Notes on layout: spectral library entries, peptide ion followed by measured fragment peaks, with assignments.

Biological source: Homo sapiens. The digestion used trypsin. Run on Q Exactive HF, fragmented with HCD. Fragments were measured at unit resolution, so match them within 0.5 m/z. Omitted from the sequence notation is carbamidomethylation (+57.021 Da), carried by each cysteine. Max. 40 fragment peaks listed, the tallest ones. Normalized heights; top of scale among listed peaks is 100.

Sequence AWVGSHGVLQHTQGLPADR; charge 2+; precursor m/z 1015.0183
picco 175.1: 75 [y1]
picco 187.0: 31
picco 230.2: 40 [a2]
picco 258.1: 86 [b2]
picco 294.2: 17
picco 315.3: 23
picco 339.1: 17 [b3-H2O]
picco 438.2: 24
picco 441.2: 24 [y4-NH3]
picco 458.2: 100 [y4]
picco 535.3: 26
picco 537.4: 27
picco 620.2: 18 [b6-H2O]
picco 628.4: 37 [y6]
picco 695.3: 41 [b7]
picco 696.3: 17 [b7 13C]
picco 750.2: 17
picco 756.1: 25 [y14-H2O++]
picco 764.6: 26
picco 778.5: 22
picco 794.5: 28 [b8]
picco 837.1: 19 [y16++]
picco 857.6: 57 [y8]
picco 886.6: 96 [y17++]
picco 891.8: 17
picco 906.5: 18
picco 907.5: 19 [b9]
picco 914.9: 34
picco 950.5: 25
picco 963.0: 45
picco 994.5: 62 [y9]
picco 1105.6: 23 [y10-NH3]
picco 1122.6: 67 [y10]
picco 1123.6: 22 [y10 13C]
picco 1235.7: 83 [y11]
picco 1236.5: 17
picco 1275.5: 17
picco 1334.7: 29 [y12]
picco 1391.7: 95 [y13]
picco 1392.8: 35 [y13 13C]
Estimated confidence: very strong, 99%